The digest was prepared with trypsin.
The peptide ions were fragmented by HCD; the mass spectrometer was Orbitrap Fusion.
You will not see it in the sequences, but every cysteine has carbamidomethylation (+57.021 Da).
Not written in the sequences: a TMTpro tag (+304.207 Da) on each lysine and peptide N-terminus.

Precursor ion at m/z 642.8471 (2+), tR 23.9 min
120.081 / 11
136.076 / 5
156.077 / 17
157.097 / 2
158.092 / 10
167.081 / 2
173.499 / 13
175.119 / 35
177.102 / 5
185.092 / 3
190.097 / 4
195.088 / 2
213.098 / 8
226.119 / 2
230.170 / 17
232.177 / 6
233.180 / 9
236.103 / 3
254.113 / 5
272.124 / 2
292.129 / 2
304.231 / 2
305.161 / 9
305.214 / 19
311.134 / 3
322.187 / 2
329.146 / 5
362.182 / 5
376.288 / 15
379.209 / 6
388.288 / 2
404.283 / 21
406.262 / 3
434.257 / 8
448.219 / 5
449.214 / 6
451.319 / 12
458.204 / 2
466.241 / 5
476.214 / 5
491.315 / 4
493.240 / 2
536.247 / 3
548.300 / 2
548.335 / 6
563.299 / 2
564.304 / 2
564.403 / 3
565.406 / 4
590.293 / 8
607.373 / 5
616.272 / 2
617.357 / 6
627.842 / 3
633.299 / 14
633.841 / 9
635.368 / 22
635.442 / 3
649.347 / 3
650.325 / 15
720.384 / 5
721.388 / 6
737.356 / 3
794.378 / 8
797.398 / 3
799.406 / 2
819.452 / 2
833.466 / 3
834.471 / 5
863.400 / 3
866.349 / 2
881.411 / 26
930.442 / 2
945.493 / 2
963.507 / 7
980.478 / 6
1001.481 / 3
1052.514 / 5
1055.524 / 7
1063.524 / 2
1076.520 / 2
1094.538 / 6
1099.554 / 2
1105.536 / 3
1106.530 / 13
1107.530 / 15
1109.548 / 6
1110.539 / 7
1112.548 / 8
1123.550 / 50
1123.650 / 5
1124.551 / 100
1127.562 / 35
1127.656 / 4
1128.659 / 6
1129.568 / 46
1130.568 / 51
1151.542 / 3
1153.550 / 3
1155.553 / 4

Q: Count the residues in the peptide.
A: Length: 10 residues.

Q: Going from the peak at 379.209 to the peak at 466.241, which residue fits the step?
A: The peaks are 87.032 apart, matching serine (S) with residue mass 87.032.

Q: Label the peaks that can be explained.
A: y1 (175.12) | y2 (322.19) | y3 (379.21) | y4 (466.24) | y6 (650.33) | y7 (737.36) | y8 (794.38) | y9 (881.41) | b1 (404.28) | b2 (491.32) | b3 (548.34) | b4 (635.37) | b6 (819.45) | b8 (963.51) | y1-NH3 (158.09) | y2-NH3 (305.16) | y3-NH3 (362.18) | y4-NH3 (449.21) | y5-NH3 (536.25) | y6-NH3 (633.30) | y9-H2O (863.40) | b4-H2O (617.36) | b8-H2O (945.49) | a1 (376.29) | a4 (607.37) | precursor-H2O^2 (633.84) | internal SPS-H2O (254.11) | internal SPS (272.12) | internal SGF (292.13) | internal SGSP (329.15) | internal PSSGF (476.21) | Imm-F (120.08) | whole tag (305.21)

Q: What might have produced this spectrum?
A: VSGSPSSGFR [very high]

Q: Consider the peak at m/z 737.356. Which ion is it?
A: m/z: 737.356 | Ion: y7 | Description: the last 7 residues (SPSSGFR), charge 1+

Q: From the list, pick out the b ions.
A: b1, b2, b3, b4, b6 and b8.

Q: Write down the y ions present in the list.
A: y1, y2, y3, y4, y6, y7, y8 and y9.

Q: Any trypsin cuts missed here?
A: Missed cleavages: none.